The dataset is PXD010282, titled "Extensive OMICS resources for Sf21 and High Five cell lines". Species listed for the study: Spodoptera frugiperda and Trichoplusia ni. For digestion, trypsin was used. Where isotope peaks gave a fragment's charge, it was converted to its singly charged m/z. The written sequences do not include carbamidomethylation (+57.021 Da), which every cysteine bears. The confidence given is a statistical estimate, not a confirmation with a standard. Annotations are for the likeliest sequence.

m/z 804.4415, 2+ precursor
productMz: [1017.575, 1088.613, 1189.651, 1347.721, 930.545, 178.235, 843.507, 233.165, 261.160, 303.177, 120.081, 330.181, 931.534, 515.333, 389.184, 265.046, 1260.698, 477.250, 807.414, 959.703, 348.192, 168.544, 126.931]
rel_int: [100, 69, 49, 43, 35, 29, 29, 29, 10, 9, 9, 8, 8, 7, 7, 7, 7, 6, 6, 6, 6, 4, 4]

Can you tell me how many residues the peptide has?
Residues: 17.

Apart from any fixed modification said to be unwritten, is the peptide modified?
Negative.

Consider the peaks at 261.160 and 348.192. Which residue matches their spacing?
It works out to 87.032, which fits serine (S) (residue mass 87.032).

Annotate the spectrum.
303.177 = y3 | 515.333 = y5 | 843.507 = y9 | 930.545 = y10 | 1017.575 = y11 | 1088.613 = y12 | 1189.651 = y13 | 1260.698 = y14 | 1347.721 = y15 | 261.160 = b2 | 348.192 = b3 | 330.181 = b3-H2O | 233.165 = a2 | 120.081 = Imm-F

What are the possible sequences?
  LFSATASSGSALLVGAR: high, 99%

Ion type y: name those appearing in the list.
y3, y5, y9, y10, y11, y12, y13, y14 and y15.

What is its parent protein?
DNA-directed RNA polymerase III subunit RPC5 (LOC113494687, A0A7E5VL33, Trichoplusia ni), residues 227 to 243.

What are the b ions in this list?
b2 and b3.

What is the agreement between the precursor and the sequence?
The computed m/z is 804.4412; the error is therefore +0.4 ppm.